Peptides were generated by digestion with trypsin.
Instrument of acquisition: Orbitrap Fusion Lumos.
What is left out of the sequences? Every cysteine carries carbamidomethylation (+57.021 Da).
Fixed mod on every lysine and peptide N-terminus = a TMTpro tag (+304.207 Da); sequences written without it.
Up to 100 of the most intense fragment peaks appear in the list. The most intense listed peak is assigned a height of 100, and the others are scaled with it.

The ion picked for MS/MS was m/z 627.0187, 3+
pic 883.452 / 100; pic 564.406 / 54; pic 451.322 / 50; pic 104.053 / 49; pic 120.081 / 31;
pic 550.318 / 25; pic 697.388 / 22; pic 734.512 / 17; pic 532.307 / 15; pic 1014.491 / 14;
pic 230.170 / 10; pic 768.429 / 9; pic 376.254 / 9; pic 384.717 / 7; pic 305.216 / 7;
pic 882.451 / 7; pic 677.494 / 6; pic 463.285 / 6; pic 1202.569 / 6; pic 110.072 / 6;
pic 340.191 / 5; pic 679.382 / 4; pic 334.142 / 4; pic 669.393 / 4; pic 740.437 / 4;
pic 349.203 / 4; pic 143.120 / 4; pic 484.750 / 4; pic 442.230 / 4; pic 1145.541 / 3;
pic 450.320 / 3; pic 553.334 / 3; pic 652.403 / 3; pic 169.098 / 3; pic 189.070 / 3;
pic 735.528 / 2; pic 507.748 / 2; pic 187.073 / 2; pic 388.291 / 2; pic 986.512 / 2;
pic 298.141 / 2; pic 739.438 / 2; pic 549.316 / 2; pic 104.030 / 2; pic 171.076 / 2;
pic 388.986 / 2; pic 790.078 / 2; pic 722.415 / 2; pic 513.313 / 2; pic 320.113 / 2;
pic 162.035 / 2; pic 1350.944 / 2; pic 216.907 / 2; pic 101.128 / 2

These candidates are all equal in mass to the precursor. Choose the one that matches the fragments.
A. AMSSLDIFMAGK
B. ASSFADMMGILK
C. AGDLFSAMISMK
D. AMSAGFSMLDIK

(B)

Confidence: near certain
Fragment annotation:
b6	883.452
y2	564.406
y1	451.322
M immonium	104.053
F immonium	120.081
b3	550.318
b4	697.388
y4	734.512
b3-H2O	532.307
b7	1014.491
b5	768.429
b1	376.254
cleaved tag	305.216
y3	677.494
b2	463.285
b9	1202.569
b4-H2O	679.382
FAD internal	334.142
a4	669.393
b8	1145.541
MG internal	189.070
AD internal	187.073
MMG internal	320.113